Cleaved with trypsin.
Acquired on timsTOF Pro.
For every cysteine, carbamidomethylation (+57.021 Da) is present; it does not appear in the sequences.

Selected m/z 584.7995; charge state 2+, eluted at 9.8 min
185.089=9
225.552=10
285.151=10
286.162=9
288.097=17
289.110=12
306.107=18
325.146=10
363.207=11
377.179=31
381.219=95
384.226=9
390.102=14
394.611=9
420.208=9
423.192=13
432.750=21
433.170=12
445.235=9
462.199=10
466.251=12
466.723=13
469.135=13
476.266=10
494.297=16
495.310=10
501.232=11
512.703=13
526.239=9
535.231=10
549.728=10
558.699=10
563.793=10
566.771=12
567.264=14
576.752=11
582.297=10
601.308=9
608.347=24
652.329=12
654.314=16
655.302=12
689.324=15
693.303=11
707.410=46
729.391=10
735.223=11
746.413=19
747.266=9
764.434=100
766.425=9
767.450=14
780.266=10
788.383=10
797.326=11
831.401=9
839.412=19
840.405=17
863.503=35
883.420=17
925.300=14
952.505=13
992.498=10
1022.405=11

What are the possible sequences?
SSMVGVNLPHK - probable, 90%

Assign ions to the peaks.
b3-H2O 288.097
b3 306.107
y3-H2O 363.207
y3 381.219
b5 462.199
y4 494.297
y5 608.347
y6 707.410
y7 764.434
b8 788.383
y8 863.503

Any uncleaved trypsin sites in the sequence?
Missed cleavages: none.

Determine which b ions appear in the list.
b3, b5 and b8.